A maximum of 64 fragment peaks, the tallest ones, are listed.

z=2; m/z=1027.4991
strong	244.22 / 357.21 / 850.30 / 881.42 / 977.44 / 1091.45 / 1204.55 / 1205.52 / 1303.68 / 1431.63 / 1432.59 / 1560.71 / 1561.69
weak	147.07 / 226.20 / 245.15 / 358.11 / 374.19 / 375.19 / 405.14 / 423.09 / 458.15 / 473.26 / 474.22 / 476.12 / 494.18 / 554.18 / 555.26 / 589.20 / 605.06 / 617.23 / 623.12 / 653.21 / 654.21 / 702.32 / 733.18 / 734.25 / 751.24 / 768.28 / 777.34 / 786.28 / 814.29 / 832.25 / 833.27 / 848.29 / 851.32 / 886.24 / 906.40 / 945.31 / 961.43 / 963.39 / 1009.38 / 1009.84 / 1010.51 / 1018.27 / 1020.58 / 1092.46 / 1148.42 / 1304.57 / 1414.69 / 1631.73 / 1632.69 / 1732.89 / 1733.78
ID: SSM(ox)TAEQVLNAEC(cam)FLLPK (0.99)
Modifications: oxidation on M3 and carbamidomethylation on C13 | Molecular formula: C88H144N22O30S2 | Theoretical neutral mass: 2052.9860 Da | Explained intensity: 72% | Bonds covered: 13 of 17 | Stretches of unproven order: S1-M3, F14-L15, P17-K18
Peak labels: 1204.55 is y10, 244.22 is y2, 1091.45 is y9, 1431.63 is y12, 1303.68 is y11, 1205.52 is y10 13C, 357.21 is y3, 1560.71 is y13, 1561.69 is y13 13C, 977.44 is y8, 1432.59 is y12 13C, 850.30 is b8, 1092.46 is y9 13C, 1304.57 is y11 13C, 476.12 is b5-H2O, 147.07 is y1 or a2, 906.40 is y7, 494.18 is b5, 751.24 is b7, 832.25 is b8-H2O, 777.34 is y6, 1631.73 is y14, 1414.69 is y12-NH3, 623.12 is b6, 405.14 is b4-H2O, 733.18 is b7-H2O, 358.11 is y3 13C, 617.23 is y5, 423.09 is b4, 963.39 is b9, 945.31 is b9-H2O, 1632.69 is y14 13C, 1018.27 is precursor-H2O++, 1148.42 is b11, 851.32 is b8 13C, 1733.78 is y15 13C, 1732.89 is y15

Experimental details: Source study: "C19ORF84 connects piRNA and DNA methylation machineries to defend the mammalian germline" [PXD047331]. Species: Mus musculus. The enzyme used for digestion was trypsin. For these measurements the instrument was Orbitrap Fusion Lumos and fragmentation was done by HCD. Fragment masses are of low resolution, good to about 0.5 m/z.